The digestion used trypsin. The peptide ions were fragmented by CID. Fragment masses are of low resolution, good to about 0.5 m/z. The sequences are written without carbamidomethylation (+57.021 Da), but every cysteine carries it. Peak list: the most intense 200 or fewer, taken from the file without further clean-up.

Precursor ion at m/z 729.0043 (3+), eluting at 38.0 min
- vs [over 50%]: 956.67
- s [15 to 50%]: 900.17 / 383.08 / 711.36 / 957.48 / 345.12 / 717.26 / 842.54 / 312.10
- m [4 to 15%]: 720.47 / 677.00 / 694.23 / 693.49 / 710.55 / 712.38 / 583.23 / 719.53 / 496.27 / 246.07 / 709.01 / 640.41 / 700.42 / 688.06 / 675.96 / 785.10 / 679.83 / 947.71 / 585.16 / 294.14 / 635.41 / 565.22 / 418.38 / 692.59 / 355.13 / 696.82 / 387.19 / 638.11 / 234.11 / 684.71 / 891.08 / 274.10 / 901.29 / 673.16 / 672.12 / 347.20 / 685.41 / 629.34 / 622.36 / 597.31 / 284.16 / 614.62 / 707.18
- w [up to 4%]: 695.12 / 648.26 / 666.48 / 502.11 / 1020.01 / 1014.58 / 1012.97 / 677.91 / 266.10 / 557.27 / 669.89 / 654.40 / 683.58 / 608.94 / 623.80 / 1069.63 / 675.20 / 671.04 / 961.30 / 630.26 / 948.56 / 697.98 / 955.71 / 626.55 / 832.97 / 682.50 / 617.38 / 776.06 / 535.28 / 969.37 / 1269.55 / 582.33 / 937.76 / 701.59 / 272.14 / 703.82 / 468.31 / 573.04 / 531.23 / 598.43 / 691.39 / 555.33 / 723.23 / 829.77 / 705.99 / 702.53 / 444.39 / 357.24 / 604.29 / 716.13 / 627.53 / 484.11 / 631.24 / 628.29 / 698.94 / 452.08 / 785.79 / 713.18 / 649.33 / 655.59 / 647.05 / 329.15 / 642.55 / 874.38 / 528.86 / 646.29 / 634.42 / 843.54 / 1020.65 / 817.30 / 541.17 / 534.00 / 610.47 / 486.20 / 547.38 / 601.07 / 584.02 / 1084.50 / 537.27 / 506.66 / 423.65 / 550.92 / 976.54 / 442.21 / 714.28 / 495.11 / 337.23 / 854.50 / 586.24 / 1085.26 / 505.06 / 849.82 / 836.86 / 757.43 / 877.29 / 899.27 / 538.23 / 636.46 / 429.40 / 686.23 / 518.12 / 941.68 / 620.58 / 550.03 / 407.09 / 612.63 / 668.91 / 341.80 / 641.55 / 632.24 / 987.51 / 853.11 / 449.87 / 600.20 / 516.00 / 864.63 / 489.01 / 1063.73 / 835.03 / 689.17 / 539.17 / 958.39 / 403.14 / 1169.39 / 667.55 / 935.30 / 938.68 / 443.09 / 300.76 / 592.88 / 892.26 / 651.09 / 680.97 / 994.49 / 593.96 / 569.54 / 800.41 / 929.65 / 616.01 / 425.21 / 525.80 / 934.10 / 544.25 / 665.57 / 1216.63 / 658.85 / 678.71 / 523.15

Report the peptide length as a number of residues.
20 residues long.

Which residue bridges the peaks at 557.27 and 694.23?
The residue mass of histidine (H) is 137.06, which matches the gap of 136.96.

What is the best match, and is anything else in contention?
CLLDDEAVTVGGTCHTHATK
Probability correct: 99%

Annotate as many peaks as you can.
246.07  a2
274.10  b2
387.19  b3
557.27  y5
617.38  b5
675.96  y19^3+ or y13-H2O^2+
694.23  y6
695.12  y6 isotope
711.36  y14-H2O^2+
720.47  y14^2+
785.10  y15^2+
842.54  y16^2+
900.17  y17^2+
956.67  y18^2+
1069.63  y10
1269.55  y12

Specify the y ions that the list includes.
y5, y6, y10, y12, y14, y15, y16, y17 and y18.

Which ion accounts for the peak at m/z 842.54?
The peak at m/z 842.54 is the ion y16^2+, which here means the last 16 residues (DEAVTVGGTCHTHATK), charge 2+.

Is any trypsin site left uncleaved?
No missed cleavages.